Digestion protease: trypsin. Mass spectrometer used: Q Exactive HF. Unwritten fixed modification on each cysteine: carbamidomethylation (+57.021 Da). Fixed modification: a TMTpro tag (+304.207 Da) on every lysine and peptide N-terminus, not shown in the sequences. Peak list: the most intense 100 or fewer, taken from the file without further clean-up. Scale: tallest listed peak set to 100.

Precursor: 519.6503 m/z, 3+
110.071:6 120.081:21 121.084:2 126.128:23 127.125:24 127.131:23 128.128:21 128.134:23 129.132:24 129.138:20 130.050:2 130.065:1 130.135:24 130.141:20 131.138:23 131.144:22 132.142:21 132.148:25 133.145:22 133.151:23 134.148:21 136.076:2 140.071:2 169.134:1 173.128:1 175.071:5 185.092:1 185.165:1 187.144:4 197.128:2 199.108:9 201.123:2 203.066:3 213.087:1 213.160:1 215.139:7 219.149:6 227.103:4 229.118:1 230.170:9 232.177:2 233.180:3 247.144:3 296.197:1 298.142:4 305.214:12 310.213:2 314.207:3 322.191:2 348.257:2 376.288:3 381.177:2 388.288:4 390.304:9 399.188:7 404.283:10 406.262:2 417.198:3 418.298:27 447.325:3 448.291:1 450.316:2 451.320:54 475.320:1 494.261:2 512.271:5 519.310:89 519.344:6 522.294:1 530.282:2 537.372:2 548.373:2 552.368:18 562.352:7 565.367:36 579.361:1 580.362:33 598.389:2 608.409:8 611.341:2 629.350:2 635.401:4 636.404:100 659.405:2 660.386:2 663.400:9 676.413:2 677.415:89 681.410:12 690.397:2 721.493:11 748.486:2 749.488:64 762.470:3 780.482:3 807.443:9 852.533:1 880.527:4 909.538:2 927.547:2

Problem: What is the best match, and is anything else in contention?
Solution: {"IFALMPEK": "near certain"}

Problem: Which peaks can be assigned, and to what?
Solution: {"451.320": "y1", "580.362": "y2", "677.415": "y3", "418.298": "b1", "565.367": "b2", "636.404": "b3", "749.488": "b4", "880.527": "b5", "562.352": "y2-H2O", "659.405": "y3-H2O", "660.386": "y3-NH3", "390.304": "a1", "537.372": "a2", "608.409": "a3", "721.493": "a4", "852.533": "a5", "199.108": "internal-PE-CO", "227.103": "internal-PE", "120.081": "imm F", "305.214": "tag ion", "126.128": "tag reporter", "127.125": "tag reporter", "127.131": "tag reporter", "128.128": "tag reporter", "128.134": "tag reporter", "129.132": "tag reporter", "129.138": "tag reporter", "130.135": "tag reporter", "130.141": "tag reporter", "131.138": "tag reporter", "131.144": "tag reporter", "132.142": "tag reporter", "132.148": "tag reporter", "133.145": "tag reporter", "133.151": "tag reporter", "134.148": "tag reporter", "121.084": "imm F isotope"}

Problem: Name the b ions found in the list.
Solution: b1, b2, b3, b4 and b5.

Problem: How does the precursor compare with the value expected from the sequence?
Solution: The expected m/z is 519.6504, making the error -0.2 ppm.

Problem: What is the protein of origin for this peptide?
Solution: Small ribosomal subunit protein mS39 (Ptcd3, A0A8I6ANU2), residues 270 to 277; the same sequence is also encoded elsewhere (other genes: 1).